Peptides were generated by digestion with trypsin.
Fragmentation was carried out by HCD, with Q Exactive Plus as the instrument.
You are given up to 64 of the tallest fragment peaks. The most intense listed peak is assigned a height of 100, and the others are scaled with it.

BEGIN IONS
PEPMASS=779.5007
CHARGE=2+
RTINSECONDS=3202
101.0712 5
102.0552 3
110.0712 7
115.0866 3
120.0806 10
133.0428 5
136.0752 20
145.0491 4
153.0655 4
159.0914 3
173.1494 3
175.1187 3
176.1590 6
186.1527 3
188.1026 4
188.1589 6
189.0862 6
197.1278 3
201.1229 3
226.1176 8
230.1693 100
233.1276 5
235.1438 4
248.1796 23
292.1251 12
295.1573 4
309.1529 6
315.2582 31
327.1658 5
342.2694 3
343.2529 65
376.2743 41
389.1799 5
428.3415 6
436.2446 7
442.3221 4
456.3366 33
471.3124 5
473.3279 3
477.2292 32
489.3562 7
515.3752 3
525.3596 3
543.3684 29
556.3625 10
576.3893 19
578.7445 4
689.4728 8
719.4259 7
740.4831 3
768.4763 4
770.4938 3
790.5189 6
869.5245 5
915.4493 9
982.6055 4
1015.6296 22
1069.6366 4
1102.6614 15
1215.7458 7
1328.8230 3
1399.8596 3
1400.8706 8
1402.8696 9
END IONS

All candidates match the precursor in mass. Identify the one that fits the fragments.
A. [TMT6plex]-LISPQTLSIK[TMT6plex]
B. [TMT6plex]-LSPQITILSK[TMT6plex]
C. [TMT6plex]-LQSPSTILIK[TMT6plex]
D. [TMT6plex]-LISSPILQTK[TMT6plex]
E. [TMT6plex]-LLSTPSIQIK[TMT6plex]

A. Matching the b and y ions to the spectrum gives 15 for A, 9 for B, 6 for C, 7 for D and 9 for E.

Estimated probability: 0.99
What each peak is: cleaved tag at 230.1693 | b1 at 343.2529 | y1 at 376.2743 | b2 at 456.3366 | a1 at 315.2582 | b3 at 543.3684 | y7 at 1015.6296 | y3 at 576.3893 | y8 at 1102.6614 | int(PQ) at 226.1176 | y4 at 689.4728 | y9 at 1215.7458 | y2 at 489.3562 | int(PQT-18) at 309.1529 | a2 at 428.3415 | y5 at 790.5189 | b6 at 869.5245 | int(PQT) at 327.1658 | immonium Q at 101.0712 | b5 at 768.4763 | b8 at 1069.6366 | b7 at 982.6055 | int(IS) at 201.1229 | a5 at 740.4831 | b3-18 at 525.3596 | a3 at 515.3752 | p-18^2 at 770.4938